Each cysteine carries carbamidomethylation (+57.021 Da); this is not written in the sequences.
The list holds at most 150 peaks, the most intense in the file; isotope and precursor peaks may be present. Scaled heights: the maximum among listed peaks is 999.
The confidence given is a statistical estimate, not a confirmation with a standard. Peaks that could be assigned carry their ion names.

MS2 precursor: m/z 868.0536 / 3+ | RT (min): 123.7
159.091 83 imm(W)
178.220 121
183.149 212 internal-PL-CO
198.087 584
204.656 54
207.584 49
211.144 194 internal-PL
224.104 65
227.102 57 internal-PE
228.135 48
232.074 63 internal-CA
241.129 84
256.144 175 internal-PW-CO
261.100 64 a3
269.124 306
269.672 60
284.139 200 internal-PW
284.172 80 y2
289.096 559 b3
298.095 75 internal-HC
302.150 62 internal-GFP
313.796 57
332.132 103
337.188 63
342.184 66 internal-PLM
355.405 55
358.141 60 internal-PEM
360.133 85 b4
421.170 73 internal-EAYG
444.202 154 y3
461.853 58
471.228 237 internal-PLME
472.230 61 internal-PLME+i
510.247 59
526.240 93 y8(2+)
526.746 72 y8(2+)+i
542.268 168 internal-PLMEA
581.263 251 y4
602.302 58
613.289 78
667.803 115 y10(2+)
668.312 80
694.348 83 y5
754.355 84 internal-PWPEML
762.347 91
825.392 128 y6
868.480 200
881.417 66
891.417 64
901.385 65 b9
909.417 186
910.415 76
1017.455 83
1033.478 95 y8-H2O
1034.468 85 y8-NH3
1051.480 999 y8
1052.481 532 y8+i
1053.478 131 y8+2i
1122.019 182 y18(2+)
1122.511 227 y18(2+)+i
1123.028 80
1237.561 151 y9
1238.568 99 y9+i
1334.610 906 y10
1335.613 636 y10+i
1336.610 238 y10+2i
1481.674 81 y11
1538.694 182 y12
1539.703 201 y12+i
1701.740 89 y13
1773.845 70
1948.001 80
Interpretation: AGCAPLMEAYGFPWPEMLHCHK, probability 0.99
Theoretical neutral mass: 2601.1425 Da | Precursor mass error: -1.4 ppm | Backbone bonds with an ion: 13 of 21

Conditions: The sample material stems from Homo sapiens. Label-free quantitative proteomics of organelle (mitochondria)-enriched fractions of retinal pigment epithelium from human donor eyes, comparing donors without AMD (Minnesota Grading System stage 1) with donors with early AMD (stage 2). The aim is to find dysregulation of the RPE mitochondrial proteome during the transition from healthy aging to early AMD. Proteolytic enzyme: trypsin. For these measurements the instrument was Orbitrap Fusion Lumos.